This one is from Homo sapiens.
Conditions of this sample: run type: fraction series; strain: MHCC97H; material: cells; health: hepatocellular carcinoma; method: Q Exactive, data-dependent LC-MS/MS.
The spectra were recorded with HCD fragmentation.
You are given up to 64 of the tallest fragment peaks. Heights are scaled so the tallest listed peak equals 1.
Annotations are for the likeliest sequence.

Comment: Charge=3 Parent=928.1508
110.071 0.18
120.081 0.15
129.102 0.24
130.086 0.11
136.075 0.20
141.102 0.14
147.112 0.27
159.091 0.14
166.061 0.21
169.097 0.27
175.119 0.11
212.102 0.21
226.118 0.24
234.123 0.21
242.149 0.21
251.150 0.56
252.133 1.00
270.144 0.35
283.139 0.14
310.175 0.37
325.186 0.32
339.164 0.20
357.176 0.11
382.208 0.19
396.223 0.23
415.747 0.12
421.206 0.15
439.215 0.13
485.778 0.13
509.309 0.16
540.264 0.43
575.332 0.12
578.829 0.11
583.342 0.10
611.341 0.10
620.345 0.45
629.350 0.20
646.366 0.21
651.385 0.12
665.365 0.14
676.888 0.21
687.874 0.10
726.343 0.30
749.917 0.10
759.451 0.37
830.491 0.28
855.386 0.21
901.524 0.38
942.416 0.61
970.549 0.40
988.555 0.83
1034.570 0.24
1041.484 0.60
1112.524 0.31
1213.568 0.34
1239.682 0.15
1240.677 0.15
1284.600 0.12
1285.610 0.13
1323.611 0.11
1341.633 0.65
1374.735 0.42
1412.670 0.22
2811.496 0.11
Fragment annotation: 147.112: y1 +K, 310.175: y2 +Y, 439.215: y3 +E, 540.264: y4 +T, 726.343: y5 +W, 855.386: y6 +E, 942.416: y7 +S, 1041.484: y8 +V, 1112.524: y9 +A, 1213.568: y10 +T, 1284.600: y11 +A, 1341.633: y12 +G, 1412.670: y13 +A, 251.150: b2 +IH, 575.332: b5 +PQV, 646.366: b6 +A, 759.451: b7 +I, 830.491: b8 +A, 415.747: b8++, 901.524: b9 +A, 988.555: b10 +S, 578.829: b12++ +PA, 629.350: b13++ +T, 749.917: b16++ +LAG, 129.102: y1-H2O, 130.086: y1-NH3, 421.206: y3-H2O, 1323.611: y12-H2O, 970.549: b10-H2O, 485.778: b10-H2O++, 1239.682: b13-H2O, 1240.677: b13-NH3, 620.345: b13-H2O++, 676.888: b14-H2O++, 141.102: PA-CO internal, 169.097: PA internal, 226.118: PQ internal, 242.149: LAG internal, 252.133: PAT-H2O internal, 270.144: PAT internal, 325.186: PQV internal, 357.176: SPAT internal, 396.223: PQVA internal, 509.309: PQVAI internal, 110.071: imm H, 136.075: imm Y, 159.091: imm W, 1285.610: y11 isotope
Putative peptide: IHPQVAIAASPATLAGATAVSEWTEYK, very strong, 99%
Modified residues: none | Formula: C126H196N32O39 | Cleavages seen: 22 of 26 | From protein: Transcription elongation regulator 1 (TCERG1, O14776) | Residues: 413-439 | Organism: Homo sapiens | Measured neutral mass: 2781.431 Da | Order not fixed by the main ion series: I1-H2, P3-V5, P11-A12